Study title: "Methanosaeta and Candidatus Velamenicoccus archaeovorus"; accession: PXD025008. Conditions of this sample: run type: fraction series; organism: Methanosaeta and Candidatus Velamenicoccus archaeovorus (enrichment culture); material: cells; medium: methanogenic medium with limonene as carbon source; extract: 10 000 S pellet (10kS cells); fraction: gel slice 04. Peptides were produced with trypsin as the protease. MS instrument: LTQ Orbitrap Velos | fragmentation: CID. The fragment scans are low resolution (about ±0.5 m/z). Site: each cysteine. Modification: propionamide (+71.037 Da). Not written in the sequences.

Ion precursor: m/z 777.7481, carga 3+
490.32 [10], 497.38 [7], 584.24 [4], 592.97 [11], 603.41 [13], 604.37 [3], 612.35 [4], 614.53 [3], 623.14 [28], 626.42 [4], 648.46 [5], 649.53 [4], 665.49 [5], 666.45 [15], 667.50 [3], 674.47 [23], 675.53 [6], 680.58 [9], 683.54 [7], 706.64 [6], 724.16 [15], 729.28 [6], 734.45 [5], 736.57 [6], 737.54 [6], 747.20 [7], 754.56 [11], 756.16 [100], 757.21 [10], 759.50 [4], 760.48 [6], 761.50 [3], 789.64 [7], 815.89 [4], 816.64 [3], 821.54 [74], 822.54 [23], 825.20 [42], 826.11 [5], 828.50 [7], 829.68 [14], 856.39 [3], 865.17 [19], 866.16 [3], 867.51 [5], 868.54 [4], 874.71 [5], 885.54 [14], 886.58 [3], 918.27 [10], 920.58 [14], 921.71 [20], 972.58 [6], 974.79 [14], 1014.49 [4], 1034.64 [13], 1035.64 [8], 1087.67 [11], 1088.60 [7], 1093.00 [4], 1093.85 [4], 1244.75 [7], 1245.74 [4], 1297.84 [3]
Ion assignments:
490.32  y4
603.41  y5 +I
674.47  y6 +A
821.54  y7 +F
920.58  y8 +V
1034.64  y9 +N
1244.75  y11 +PL
623.14  y11^2+
680.58  y12^2+ +D
724.16  y13^2+ +S
789.64  y14^2+ +M
825.20  y15^2+ +A
874.71  y16^2+ +V
918.27  y17^2+ +S
974.79  y18^2+ +L
497.38  b5
683.54  b7 +SV
754.56  b8 +A
885.54  b9 +M
972.58  b10 +S
1087.67  b11 +D
592.97  b12^2+ +P
1297.84  b13 +L
756.16  b15^2+ +NV
829.68  b16^2+ +F
865.17  b17^2+ +A
921.71  b18^2+ +I
665.49  b7-H2O
666.45  b7-NH3
736.57  b8-H2O
737.54  b8-NH3
867.51  b9-H2O
604.37  y5 isotope
667.50  b7-NH3 isotope
675.53  y6 isotope
822.54  y7 isotope
886.58  b9 isotope
1035.64  y9 isotope
1088.60  b11 isotope
1245.74  y11 isotope
Suggested sequence: IGNVLSVAMSDPLNVFAIDDLK
How sure: high, 99%
Modified residues: none
Elemental formula: C104H171N25O33S
Monoisotopic mass: 2330.2192 Da
Precursor error: +1.4 ppm
Share of listed intensity explained: 84%
Bonds covered: 15 of 21
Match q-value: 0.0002
Measured neutral mass: 2330.222 Da